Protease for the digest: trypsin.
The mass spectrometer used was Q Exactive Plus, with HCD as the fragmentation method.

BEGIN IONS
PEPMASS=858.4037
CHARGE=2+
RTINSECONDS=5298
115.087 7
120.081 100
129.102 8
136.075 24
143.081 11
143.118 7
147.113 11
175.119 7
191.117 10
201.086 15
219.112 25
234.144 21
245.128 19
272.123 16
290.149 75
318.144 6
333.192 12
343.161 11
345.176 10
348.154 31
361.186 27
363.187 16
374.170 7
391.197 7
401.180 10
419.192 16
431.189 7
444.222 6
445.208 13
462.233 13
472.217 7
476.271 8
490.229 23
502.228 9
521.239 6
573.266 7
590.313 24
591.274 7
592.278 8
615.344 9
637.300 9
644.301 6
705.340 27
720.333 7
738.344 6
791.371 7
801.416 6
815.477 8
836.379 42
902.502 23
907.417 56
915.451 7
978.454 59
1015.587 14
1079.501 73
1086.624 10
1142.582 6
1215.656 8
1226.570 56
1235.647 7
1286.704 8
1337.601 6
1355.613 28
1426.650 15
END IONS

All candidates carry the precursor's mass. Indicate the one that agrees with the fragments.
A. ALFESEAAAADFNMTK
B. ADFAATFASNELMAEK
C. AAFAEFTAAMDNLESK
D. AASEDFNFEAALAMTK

It's C: AAFAEFTAAMDNLESK.

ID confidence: 99%
Peaks accounted for: 115.087 is a2, 120.081 is Imm-F, 129.102 is y1-18, 143.081 is b2, 147.113 is y1, 191.117 is int AF-28, 201.086 is int AE, 219.112 is int AF, 234.144 is y2, 290.149 is b3, 333.192 is a4, 343.161 is int DNL, 345.176 is y3-18, 348.154 is int FAE, 361.186 is b4, 363.187 is y3, 391.197 is int FTAA, 419.192 is int AFAE, 445.208 is y8-18(2+), 462.233 is a5, 472.217 is b5-18, 476.271 is y4, 490.229 is b5, 590.313 is y5, 637.300 is b6, 705.340 is y6, 720.333 is b7-18, 738.344 is b7, 791.371 is b8-18, 836.379 is y7, 907.417 is y8, 978.454 is y9, 1079.501 is y10, 1226.570 is y11, 1337.601 is y12-18, 1355.613 is y12, 1426.650 is y13